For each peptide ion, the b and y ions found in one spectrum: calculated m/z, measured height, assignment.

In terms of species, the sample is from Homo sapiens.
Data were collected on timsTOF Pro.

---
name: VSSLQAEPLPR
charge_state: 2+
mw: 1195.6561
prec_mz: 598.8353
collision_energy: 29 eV
mass: [274.140, 387.224, 482.309, 515.282, 586.320, 611.351, 682.388, 715.362, 810.447, 1010.563, 1097.595]
y: [854, 524, 938, 625, 324, 999, 943, 201, 514, 553, 524]
assignment: ["b3", "b4", "y4", "b5", "b6", "y5", "y6", "b7", "y7", "y9", "y10"]

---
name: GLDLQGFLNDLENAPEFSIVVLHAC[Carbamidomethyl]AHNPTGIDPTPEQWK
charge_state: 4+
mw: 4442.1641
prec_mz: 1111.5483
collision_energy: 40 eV
mass: [399.224, 527.282, 844.456, 885.446, 1000.473, 1113.557, 1500.733]
y: [839, 999, 290, 380, 679, 939, 280]
assignment: ["b4", "b5", "b8", "y7", "y8", "y9", "b14"]

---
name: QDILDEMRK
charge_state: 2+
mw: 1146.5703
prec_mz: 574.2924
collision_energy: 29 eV
mass: [244.093, 357.177, 434.254, 563.297, 585.288, 678.324, 791.408, 845.371, 904.492, 1001.472, 1019.519]
y: [644, 485, 709, 999, 470, 702, 673, 442, 521, 166, 500]
assignment: ["b2", "b3", "y3", "y4", "b5", "y5", "y6", "b7", "y7", "b8", "y8"]